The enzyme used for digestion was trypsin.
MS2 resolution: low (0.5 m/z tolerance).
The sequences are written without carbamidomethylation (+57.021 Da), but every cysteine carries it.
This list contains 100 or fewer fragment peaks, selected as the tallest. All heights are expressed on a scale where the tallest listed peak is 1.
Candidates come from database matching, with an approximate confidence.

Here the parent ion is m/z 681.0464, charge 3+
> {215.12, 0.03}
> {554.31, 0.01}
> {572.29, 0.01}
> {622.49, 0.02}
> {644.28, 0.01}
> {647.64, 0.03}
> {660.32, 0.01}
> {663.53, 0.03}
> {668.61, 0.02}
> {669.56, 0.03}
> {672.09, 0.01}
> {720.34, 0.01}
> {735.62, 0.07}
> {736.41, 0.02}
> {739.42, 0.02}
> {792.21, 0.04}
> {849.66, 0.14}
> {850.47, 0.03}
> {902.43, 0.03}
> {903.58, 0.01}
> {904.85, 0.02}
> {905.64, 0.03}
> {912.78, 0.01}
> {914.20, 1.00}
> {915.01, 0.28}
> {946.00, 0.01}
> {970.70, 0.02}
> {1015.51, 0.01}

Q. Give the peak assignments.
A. 739.42 -> y7; 902.43 -> y8; 1015.51 -> y9; 735.62 -> y13++; 792.21 -> y14++; 849.66 -> y15++; 914.20 -> y16++; 647.64 -> y17+++; 215.12 -> b2; 572.29 -> b5; 903.58 -> y8 iso1

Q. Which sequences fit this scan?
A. TLEDLIIEVIYADIVHGK
Estimated confidence: 99%
Other contenders: nothing close

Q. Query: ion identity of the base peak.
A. The signal at m/z 914.20 corresponds to y16++, namely the last 16 residues (EDLIIEVIYADIVHGK), charge 2+.